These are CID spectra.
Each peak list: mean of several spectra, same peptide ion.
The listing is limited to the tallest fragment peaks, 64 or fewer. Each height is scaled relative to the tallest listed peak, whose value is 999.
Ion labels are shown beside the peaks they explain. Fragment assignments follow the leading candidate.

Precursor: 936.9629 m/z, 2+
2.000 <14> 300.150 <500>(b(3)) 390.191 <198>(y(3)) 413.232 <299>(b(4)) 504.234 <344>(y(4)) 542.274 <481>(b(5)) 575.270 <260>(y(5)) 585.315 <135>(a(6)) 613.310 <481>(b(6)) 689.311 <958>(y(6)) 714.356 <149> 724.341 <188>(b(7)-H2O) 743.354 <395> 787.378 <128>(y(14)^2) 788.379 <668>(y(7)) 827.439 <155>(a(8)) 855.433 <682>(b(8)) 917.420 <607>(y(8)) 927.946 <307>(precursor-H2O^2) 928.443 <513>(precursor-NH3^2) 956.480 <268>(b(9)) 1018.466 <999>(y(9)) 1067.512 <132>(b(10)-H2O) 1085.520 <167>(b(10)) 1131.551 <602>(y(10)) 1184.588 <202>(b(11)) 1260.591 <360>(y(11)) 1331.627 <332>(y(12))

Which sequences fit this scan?
1) LGELEAELTEVNANNEK | almost certain